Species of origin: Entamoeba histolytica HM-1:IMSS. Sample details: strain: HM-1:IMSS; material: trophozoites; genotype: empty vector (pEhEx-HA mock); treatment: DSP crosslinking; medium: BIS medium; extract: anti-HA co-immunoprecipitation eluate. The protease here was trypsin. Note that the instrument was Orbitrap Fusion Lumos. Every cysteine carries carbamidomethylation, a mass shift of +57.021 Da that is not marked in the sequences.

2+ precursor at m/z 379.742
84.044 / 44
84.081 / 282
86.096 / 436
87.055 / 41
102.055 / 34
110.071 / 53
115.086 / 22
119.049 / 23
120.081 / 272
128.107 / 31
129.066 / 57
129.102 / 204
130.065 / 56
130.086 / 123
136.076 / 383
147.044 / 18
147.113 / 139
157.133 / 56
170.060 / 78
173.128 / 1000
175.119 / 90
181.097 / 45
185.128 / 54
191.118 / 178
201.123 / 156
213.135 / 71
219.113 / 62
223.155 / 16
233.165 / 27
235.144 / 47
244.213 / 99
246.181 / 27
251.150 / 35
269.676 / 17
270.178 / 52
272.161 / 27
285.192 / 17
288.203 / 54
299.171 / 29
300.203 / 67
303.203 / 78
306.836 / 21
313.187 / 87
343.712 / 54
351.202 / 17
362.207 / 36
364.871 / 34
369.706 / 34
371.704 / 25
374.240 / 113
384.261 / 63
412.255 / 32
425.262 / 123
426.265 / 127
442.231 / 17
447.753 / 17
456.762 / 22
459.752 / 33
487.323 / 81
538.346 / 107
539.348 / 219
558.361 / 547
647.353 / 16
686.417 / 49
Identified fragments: 147.113 = y1 | 246.181 = y2 | 303.203 = y3 | 374.240 = y4 | 487.323 = y5 | 558.361 = y6 | 201.123 = b2 | 272.161 = b3 | 129.102 = y1-H2O | 130.086 = y1-NH3 | 285.192 = y3-H2O | 173.128 = a2 | 129.066 = int(AG) | 157.133 = int(IA-CO) | 185.128 = int(IA) | 313.187 = int(ALAG) | 84.081 = immonium K-NH3 | 86.096 = immonium L/I
Match: SIALAGVK
Confidence in the match: 99%
Theoretical neutral mass: 757.4698 Da
Share of listed intensity explained: 54%
Backbone bonds with an ion: 6 of 7
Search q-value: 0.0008
From protein: TNase-like domain-containing protein (EHI_005150, C4M0A8)
Residues: 752-759
Taxon: Entamoeba histolytica
Precursor neutral mass: 757.469 Da
Order not shown by the fragments: S1-I2